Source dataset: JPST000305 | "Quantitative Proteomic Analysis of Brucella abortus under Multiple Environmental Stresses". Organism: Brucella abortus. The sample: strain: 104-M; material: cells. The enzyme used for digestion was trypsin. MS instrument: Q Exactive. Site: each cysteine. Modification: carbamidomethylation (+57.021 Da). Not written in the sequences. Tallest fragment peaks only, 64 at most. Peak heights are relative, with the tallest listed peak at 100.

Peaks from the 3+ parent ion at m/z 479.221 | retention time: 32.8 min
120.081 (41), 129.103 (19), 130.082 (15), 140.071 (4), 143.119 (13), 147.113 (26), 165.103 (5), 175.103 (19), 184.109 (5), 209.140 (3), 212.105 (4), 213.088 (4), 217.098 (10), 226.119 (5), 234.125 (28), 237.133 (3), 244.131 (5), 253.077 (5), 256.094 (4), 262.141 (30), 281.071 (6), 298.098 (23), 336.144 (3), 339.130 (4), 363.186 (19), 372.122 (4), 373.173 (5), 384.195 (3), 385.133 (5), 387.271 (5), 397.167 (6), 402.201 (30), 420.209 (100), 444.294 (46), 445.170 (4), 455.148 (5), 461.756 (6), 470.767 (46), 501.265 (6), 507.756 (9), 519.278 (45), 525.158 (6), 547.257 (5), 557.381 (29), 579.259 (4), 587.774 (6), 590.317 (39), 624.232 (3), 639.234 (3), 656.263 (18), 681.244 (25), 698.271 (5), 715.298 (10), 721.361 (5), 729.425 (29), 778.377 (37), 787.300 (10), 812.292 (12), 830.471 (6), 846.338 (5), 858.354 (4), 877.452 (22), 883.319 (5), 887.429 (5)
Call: NFCHVGMAVGTDK
Confidence: very high, 99%
Modified residues: only the fixed ones
Formula: C60H94N18O19S2
Monoisotopic mass: 1434.6384 Da
Share of listed intensity explained: 58%
Bond coverage: 11 of 12
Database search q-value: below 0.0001
Species: Brucella abortus
Measured neutral mass: 1434.641 Da
Order not fixed by the main ion series: N1-F2
What each peak is:
120.081 41 imm. F
129.103 19 y1-H2O
130.082 15 unassigned
140.071 4 unassigned
143.119 13 unassigned
147.113 26 y1
165.103 5 unassigned
175.103 19 unassigned
184.109 5 unassigned
209.140 3 int(HV-CO)
212.105 4 unassigned
213.088 4 unassigned
217.098 10 unassigned
226.119 5 unassigned
234.125 28 a2
237.133 3 int(HV)
244.131 5 y2-H2O
253.077 5 unassigned
256.094 4 unassigned
262.141 30 y2
281.071 6 unassigned
298.098 23 int(CH)
336.144 3 unassigned
339.130 4 unassigned
363.186 19 y3
372.122 4 unassigned
373.173 5 int(VGTD)
384.195 3 unassigned
385.133 5 unassigned
387.271 5 unassigned
397.167 6 int(CHV)
402.201 30 y4-H2O
420.209 100 y4
444.294 46 unassigned
445.170 4 int(FCH)
455.148 5 unassigned
461.756 6 unassigned
470.767 46 unassigned
501.265 6 y5-H2O
507.756 9 y10^2+
519.278 45 y5
525.158 6 unassigned
547.257 5 unassigned
557.381 29 unassigned
579.259 4 y11-NH3^2+
587.774 6 y11^2+
590.317 39 y6
624.232 3 unassigned
639.234 3 unassigned
656.263 18 unassigned
681.244 25 unassigned
698.271 5 b6-NH3
715.298 10 b6
721.361 5 y7
729.425 29 unassigned
778.377 37 y8
787.300 10 unassigned
812.292 12 unassigned
830.471 6 unassigned
846.338 5 b7
858.354 4 unassigned
877.452 22 y9
883.319 5 unassigned
887.429 5 unassigned
Probably mixed in: QTGDIGLVR/2 at m/z 479.77, with 387.271: y3 | 444.294: y4 | 557.381: y5 | 729.425: y7 | 830.471: y8